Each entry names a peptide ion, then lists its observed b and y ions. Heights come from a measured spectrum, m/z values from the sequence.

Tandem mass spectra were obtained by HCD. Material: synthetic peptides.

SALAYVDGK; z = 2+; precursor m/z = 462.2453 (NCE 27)
147.113 2 y1
159.076 53 b2
204.134 23 y2
272.160 37 b3
291.150 2 y5²⁺
319.161 25 y3
326.669 1 y6²⁺
343.198 9 b4
383.211 16 y7²⁺
418.230 21 y4
418.729 1 y8²⁺
506.261 1 b5
581.293 73 y5
605.329 1 b6
652.330 100 y6
765.414 57 y7
836.451 3 y8

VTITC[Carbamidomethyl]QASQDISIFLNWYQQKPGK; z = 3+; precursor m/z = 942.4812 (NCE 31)
147.113 7 y1
201.123 45 b2
204.134 13 y2
301.187 100 y3
314.207 4 b3
415.255 19 b4
429.282 26 y4
557.341 17 y5
631.338 5 y10²⁺
685.399 15 y6
704.872 6 y11²⁺
774.381 12 b7
848.462 31 y7
918.986 5 y15²⁺
1026.531 22 y17²⁺
1034.542 24 y8
1062.050 22 y18²⁺
1104.499 10 b10
1148.585 40 y9
1206.094 11 y20²⁺
1256.618 16 y21²⁺
1261.669 28 y10
1408.737 42 y11
1521.821 10 y12
1608.853 24 y13
1836.964 7 y15

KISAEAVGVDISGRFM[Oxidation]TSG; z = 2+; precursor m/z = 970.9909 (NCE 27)
242.186 1 b2
400.255 1 b4
529.298 1 b5
600.335 2 b6
699.404 6 b7
756.425 1 b8
771.367 1 y15²⁺
839.435 1 b16²⁺
855.493 3 b9
858.377 2 y8
933.475 1 b18²⁺
970.520 100 b10
1086.488 3 y10
1185.557 1 y11
1242.578 7 y12
1341.647 1 y13
1412.684 1 y14

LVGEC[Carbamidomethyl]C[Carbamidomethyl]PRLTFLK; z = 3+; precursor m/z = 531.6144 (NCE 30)
147.113 10 y1
213.160 10 b2
260.197 6 y2
270.181 1 b3
407.265 2 y3
437.779 1 y7²⁺
508.313 1 y4
517.794 1 y8²⁺
597.810 10 y9²⁺
621.397 1 y5
662.331 3 y10²⁺
667.323 1 b11²⁺
690.842 100 y11²⁺
740.376 16 y12²⁺
777.498 1 y6
874.551 4 y7
1034.582 2 y8
1194.612 1 y9
1333.639 1 b11

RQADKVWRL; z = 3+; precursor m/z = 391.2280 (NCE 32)
132.102 13 y1
178.606 1 b3²⁺
285.167 19 b2
287.179 2 y4²⁺
288.203 9 y2
349.701 9 b6²⁺
351.227 2 y5²⁺
356.204 21 b3
442.741 1 b7²⁺
471.231 79 b4
474.282 100 y3
520.791 1 b8²⁺
573.351 51 y4
599.326 30 b5
698.394 1 b6
701.446 5 y5
816.473 1 y6
887.510 1 y7

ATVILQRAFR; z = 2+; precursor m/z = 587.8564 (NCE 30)
173.092 29 b2
175.119 100 y1
272.160 37 b3
322.187 9 y2
385.245 44 b4
393.224 28 y3
395.738 6 y6²⁺
452.280 9 y7²⁺
498.329 8 b5
501.814 20 y8²⁺
552.338 20 y9²⁺
677.384 7 y5
782.488 18 b7
790.468 10 y6
853.525 10 b8
1000.594 74 b9

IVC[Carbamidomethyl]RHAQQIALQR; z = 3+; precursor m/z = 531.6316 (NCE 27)
175.119 11 y1
213.160 8 b2
303.178 4 y2
333.679 9 b5²⁺
369.197 9 b6²⁺
416.262 8 y3
433.227 28 b7²⁺
487.299 33 y4
497.256 40 b8²⁺
529.292 5 b4
553.798 17 b9²⁺
589.317 10 b10²⁺
600.383 21 y5
610.852 5 y10²⁺
645.859 5 b11²⁺
666.350 8 b5
690.867 100 y11²⁺
728.441 17 y6
737.388 8 b6
740.402 31 y12²⁺
856.500 6 y7
927.537 5 y8

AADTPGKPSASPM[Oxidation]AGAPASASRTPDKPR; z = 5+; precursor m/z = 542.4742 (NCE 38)
143.081 26 b2
175.119 20 y1
258.108 16 b3
272.172 11 y2
306.677 1 y5²⁺
359.156 15 b4
400.267 51 y3
428.234 29 y12³⁺
478.767 6 y8²⁺
492.243 3 b11²⁺
514.286 10 y9²⁺
540.770 2 b12²⁺
557.802 44 y10²⁺
575.962 12 y17³⁺
593.320 43 y11²⁺
612.346 5 y5
614.287 3 b13²⁺
641.847 100 y12²⁺
677.365 11 y13²⁺
705.876 26 y14²⁺
713.394 5 y6
741.395 33 y15²⁺
814.912 6 y16²⁺
983.479 3 b11
1034.516 2 y21²⁺

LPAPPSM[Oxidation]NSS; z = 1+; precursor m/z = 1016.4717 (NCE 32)
211.144 4 b2
282.181 3 b3
379.234 7 b4
563.319 3 b6
638.245 16 y6
735.298 100 y7
806.335 5 y8
824.397 2 b8
903.388 3 y9
911.429 2 b9

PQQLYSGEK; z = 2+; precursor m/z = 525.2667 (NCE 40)
147.113 81 y1
226.119 100 b2
276.155 10 y2
292.140 6 y5²⁺
333.177 45 y3
354.177 44 b3
420.209 83 y4
467.261 17 b4
583.272 71 y5
696.356 46 y6
824.415 36 y7
952.473 26 y8

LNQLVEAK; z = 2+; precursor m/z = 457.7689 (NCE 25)
147.113 19 y1
218.150 65 y2
223.634 1 y4²⁺
228.134 100 b2
280.176 1 y5²⁺
344.205 12 y6²⁺
347.193 59 y3
356.193 47 b3
401.227 28 y7²⁺
446.261 97 y4
469.277 11 b4
559.345 71 y5
568.345 4 b5
687.404 96 y6
697.388 3 b6
801.446 65 y7

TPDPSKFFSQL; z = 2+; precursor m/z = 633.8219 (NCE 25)
132.102 12 y1
199.108 33 b2
260.160 20 y2
314.135 82 b3
347.193 21 y3
411.187 3 b4
460.729 4 b8²⁺
477.258 17 y8²⁺
494.261 7 y4
498.219 5 b5
504.245 7 b9²⁺
534.772 22 y9²⁺
568.275 89 b10²⁺
583.298 82 y10²⁺
626.314 13 b6
641.329 8 y5
769.424 5 y6
773.383 11 b7
856.456 8 y7
920.451 44 b8
953.509 100 y8
1007.483 37 b9
1068.536 44 y9
1135.542 14 b10
1165.589 3 y10